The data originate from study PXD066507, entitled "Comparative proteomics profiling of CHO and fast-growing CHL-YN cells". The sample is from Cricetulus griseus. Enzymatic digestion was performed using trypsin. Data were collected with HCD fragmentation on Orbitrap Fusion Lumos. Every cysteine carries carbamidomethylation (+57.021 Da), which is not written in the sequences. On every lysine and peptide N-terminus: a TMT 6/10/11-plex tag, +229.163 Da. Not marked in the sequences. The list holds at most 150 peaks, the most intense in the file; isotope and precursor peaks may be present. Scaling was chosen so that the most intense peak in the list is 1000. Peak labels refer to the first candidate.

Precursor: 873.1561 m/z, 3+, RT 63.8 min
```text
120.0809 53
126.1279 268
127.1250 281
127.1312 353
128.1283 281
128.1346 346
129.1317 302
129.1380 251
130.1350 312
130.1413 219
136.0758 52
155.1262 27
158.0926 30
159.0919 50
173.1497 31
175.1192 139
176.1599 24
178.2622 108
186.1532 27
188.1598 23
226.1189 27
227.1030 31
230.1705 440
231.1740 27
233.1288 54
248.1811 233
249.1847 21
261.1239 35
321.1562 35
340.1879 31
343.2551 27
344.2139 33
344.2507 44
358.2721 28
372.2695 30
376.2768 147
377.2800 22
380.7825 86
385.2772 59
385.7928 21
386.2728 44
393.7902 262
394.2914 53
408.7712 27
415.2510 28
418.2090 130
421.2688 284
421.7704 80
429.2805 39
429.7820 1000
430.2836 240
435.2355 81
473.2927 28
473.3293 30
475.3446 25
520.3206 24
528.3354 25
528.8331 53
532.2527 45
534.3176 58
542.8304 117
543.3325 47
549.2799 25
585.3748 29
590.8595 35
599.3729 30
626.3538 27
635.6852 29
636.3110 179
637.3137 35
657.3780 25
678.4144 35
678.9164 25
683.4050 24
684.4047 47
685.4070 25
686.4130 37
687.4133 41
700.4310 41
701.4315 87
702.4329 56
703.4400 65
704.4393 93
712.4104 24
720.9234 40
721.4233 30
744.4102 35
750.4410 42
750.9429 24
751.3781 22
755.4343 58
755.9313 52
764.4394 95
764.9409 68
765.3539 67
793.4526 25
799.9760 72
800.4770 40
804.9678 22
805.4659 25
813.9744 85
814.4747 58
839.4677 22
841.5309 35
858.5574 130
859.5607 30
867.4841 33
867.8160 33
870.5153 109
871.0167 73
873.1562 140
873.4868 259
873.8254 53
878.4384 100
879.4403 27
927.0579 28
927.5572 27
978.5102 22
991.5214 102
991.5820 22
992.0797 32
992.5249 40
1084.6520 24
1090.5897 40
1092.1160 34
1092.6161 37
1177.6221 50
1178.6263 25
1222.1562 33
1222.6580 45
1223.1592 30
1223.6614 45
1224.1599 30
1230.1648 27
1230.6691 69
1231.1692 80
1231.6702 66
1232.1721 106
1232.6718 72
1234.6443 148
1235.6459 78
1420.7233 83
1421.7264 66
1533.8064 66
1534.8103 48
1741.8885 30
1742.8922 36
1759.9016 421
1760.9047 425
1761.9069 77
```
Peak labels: 175.1192 (y1); 435.2355 (y3); 549.2799 (y4); 636.3110 (y5); 765.3539 (y6); 878.4384 (y7); 991.5214 (y8); 1090.5897 (y9); 1177.6221 (y10); 1234.6443 (y11); 1420.7233 (y12); 1533.8064 (y13); 1759.9016 (y15); 386.2728 (b1); 372.2695 (b2^2+); 858.5574 (b3); 429.7820 (b3^2+); 1084.6520 (b5); 542.8304 (b5^2+); 599.3729 (b6^2+); 720.9234 (b8^2+); 764.4394 (b9^2+); 813.9744 (b10^2+); 870.5153 (b11^2+); 927.0579 (b12^2+); 991.5820 (b13^2+); 1092.1160 (b15^2+); 158.0926 (y1-NH3); 321.1562 (y2-NH3); 418.2090 (y3-NH3); 532.2527 (y4-NH3); 1741.8885 (y15-H2O); 1742.8922 (y15-NH3); 841.5309 (b3-NH3); 421.2688 (b3-NH3^2+); 534.3176 (b5-NH3^2+); 590.8595 (b6-NH3^2+); 683.4050 (b7-H2O^2+); 712.4104 (b8-NH3^2+); 755.4343 (b9-H2O^2+); 804.9678 (b10-H2O^2+); 805.4659 (b10-NH3^2+); 867.4841 (precursor-NH3^3+); 873.1562 (precursor^3+); 227.1030 (int(PE)); 233.1288 (int(PY-CO)); 261.1239 (int(PY)); 340.1879 (int(PEL)); 473.2927 (int(KD)); 136.0758 (imm. Y); 159.0919 (imm. W); 230.1705 (cleaved tag); 126.1279 (tag reporter); 127.1250 (tag reporter); 127.1312 (tag reporter); 128.1283 (tag reporter); 128.1346 (tag reporter); 129.1317 (tag reporter); 129.1380 (tag reporter); 130.1350 (tag reporter); 130.1413 (tag reporter); 231.1740 (cleaved tag iso1); 421.7704 (b3-NH3^2+ iso1); 430.2836 (b3^2+ iso1); 543.3325 (b5^2+ iso1); 637.3137 (y5 iso1); 721.4233 (b8^2+ iso1); 755.9313 (b9-H2O^2+ iso1); 764.9409 (b9^2+ iso1); 814.4747 (b10^2+ iso1); 859.5607 (b3 iso1); 867.8160 (precursor-NH3^3+ iso1); 871.0167 (b11^2+ iso1); 873.4868 (precursor^3+ iso1); 873.8254 (precursor^3+ iso2); 879.4403 (y7 iso1); 927.5572 (b12^2+ iso1); 992.0797 (b13^2+ iso1); 992.5249 (y8 iso1); 1092.6161 (b15^2+ iso1); 1178.6263 (y10 iso1); 1235.6459 (y11 iso1); 1421.7264 (y12 iso1); 1534.8103 (y13 iso1); 1760.9047 (y15 iso1); 1761.9069 (y15 iso2)
Best hit: RKDPELWGSVLLESNPYR, near certain
Modified residues: only the fixed ones | Molecular formula: C113[13C]8H191N29[15N]2O33 | Monoisotopic mass: 2616.4430 Da | Error: +1.3 ppm | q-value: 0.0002 | Observed mass: 2616.446 Da | Stretches of unproven order: P4-E5, P16-Y17